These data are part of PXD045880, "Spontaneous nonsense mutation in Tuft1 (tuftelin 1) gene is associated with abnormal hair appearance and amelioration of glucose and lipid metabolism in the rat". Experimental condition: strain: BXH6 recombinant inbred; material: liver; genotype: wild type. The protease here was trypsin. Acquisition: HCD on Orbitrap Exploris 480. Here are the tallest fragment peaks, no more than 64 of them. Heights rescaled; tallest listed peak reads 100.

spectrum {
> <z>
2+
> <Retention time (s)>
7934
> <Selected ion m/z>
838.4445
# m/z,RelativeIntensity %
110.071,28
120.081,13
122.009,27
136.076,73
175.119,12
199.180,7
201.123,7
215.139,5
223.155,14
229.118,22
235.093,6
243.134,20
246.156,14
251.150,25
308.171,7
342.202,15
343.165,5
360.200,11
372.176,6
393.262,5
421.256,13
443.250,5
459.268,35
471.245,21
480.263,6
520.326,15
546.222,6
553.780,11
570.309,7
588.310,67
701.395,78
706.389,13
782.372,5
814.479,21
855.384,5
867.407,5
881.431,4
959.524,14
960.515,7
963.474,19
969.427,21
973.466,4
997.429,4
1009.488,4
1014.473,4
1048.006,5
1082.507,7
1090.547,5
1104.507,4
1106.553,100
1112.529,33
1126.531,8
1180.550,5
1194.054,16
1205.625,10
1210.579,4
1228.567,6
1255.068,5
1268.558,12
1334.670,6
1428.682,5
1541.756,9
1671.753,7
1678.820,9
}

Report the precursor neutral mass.
1674.874 Da, obtained as 2 × (m/z − 1.00728).

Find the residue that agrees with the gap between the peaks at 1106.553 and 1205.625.
The separation is 99.072, consistent with valine (V) at residue mass 99.068.

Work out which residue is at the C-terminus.
R, arginine.

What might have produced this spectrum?
VELEVPQVC[+45.9877]TLIMR
Match confidence: 90%

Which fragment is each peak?
- 175.12: y1
- 201.12: a2
- 229.12: b2
- 342.20: b3
- 372.18: ELE internal
- 443.25: a4
- 471.25: b4
- 553.78: y9 2+
- 570.31: b5
- 782.37: y6
- 1106.55: y9
- 1126.53: b10-H2O
- 1205.63: y10
- 1334.67: y11